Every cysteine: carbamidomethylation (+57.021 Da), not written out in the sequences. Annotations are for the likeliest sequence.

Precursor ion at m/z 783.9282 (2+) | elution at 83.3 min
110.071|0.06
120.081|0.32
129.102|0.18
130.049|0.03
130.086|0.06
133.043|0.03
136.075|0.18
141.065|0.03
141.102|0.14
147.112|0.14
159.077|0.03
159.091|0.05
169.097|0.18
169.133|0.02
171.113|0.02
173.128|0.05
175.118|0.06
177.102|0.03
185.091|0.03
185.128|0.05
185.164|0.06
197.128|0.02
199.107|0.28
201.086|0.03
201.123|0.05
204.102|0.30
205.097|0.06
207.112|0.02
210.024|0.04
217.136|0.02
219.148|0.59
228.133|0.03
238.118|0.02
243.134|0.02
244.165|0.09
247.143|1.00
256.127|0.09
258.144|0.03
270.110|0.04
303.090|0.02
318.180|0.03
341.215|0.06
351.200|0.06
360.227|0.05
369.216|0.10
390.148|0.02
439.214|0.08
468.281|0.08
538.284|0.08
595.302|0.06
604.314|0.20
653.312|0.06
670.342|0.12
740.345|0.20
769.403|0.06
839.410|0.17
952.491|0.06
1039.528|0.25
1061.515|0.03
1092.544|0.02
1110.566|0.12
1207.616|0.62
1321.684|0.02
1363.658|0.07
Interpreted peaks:
b2+	247.143
y11+	1207.616
a2+	219.148
imm(F)	120.081
y9+	1039.528
y6+	740.345
y11++	604.314
y1-H2O+	129.102
internal PA	169.097
imm(Y)	136.075
y7+	839.410
y1+	147.112
internal PA-CO	141.102
y10+	1110.566
internal PAS	256.127
y4+	538.284
internal PASLV	468.281
y3+	439.214
y1-NH3+	130.086
y5+	653.312
y8+	952.491
y11-H2O++	595.302
internal SL	201.123
internal SL-CO	173.128
b3+	360.227
internal AS-H2O	141.065
y2-H2O+	258.144
internal AS	159.077
internal PAS-H2O	238.118
y10-H2O+	1092.544
Leading candidate: VFIPASLVSDVYEK - confident
Formula: C74H115N15O22 | Error: +4.9 ppm | Cleavages seen: 11 of 13 | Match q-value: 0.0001 | Precursor neutral mass: 1565.842 Da | Residues whose order the peaks leave open: V1-F2, Y12-E13

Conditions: The protein sample was treated with trypsin for digestion. The spectra were recorded on Q Exactive HF.